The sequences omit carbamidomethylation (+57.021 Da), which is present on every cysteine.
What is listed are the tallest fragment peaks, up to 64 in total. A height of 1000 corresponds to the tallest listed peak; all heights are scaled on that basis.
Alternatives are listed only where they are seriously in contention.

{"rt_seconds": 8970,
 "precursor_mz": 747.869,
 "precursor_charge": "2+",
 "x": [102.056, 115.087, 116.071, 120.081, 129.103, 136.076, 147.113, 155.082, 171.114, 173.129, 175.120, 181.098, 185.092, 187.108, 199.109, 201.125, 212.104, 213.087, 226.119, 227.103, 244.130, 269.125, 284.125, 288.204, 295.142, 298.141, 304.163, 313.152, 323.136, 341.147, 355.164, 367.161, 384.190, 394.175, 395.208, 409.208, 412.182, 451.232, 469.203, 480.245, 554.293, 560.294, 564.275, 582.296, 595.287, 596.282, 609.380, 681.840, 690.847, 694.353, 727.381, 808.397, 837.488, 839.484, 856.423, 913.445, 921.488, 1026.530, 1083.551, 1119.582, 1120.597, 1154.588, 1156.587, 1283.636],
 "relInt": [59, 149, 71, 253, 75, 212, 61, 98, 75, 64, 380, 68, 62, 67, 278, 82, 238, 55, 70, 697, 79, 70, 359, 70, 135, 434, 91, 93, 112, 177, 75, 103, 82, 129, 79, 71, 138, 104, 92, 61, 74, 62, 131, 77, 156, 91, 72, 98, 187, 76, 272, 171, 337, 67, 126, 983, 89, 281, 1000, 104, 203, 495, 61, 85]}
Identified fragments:
  175.120 y1
  304.163 y2
  451.232 y3
  727.381 y5
  856.423 y6
  913.445 y7
  1026.530 y8
  1083.551 y9
  1154.588 y10
  1283.636 y11
  690.847 y12(2+)
  212.104 b3
  341.147 b4
  412.182 b5
  469.203 b6
  582.296 b7
  681.840 y12-18(2+)
  323.136 b4-18
  394.175 b5-18
  564.275 b7-18
  313.152 a4
  384.190 a5
  554.293 a7
  155.082 int(GP)
  171.114 int(GL)
  199.109 int(PE-28)
  227.103 int(PE)
  284.125 int(GPE)
  298.141 int(PEA)
  355.164 int(GPEA)
  102.056 imm(E)
  120.081 imm(F)
  136.076 imm(Y)
Top hit: GGPEAGLGEYLFER (0.99)
Backbone bonds with an ion: 11 of 13 | Protein's organism: Homo sapiens

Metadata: The sample was obtained from Homo sapiens. Conditions of this sample: method: Q Exactive, LC-MS/MS. Ions fragmented via HCD.